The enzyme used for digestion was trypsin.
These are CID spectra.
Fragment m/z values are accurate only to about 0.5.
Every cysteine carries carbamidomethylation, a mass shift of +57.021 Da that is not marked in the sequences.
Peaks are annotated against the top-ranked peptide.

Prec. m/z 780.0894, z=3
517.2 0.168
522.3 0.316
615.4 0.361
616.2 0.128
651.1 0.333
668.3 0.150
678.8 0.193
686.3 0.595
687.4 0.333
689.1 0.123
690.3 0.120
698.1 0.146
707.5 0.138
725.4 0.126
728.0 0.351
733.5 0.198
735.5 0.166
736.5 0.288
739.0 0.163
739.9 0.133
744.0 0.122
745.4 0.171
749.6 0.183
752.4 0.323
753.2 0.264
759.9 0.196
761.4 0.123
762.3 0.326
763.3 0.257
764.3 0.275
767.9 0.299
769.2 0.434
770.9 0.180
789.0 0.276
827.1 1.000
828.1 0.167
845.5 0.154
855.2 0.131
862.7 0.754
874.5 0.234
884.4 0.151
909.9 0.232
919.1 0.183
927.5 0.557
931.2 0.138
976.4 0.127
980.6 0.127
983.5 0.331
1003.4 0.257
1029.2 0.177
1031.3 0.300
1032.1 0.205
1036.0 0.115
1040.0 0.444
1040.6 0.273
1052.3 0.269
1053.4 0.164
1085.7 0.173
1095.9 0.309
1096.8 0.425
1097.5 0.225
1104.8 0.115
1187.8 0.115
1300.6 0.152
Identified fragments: 517.2 (y4); 615.4 (b5); 616.2 (b5 iso1); 668.3 (b12^2 or b6-18); 686.3 (b6); 687.4 (b6 iso1); 728.0 (y12^2); 745.4 (y6); 827.1 (y14^2); 855.2 (b15^2); 862.7 (y15^2); 874.5 (y7); 884.4 (b8); 919.1 (y16^2); 983.5 (y17^2); 1003.4 (y8); 1031.3 (y18^2 or b18-18^2); 1040.0 (b18^2); 1096.8 (b19^2)
Best candidate: IYPQLAPTPLQLEEDLEQLK
Assignment confidence: 0.99
Modified residues: none
Elemental formula: C107H172N24O34
Intensity explained: 41%
Bonds covered: 12 of 19
Order not fixed by the main ion series: I1-P3, P7-T8, P9-L12, E17-Q18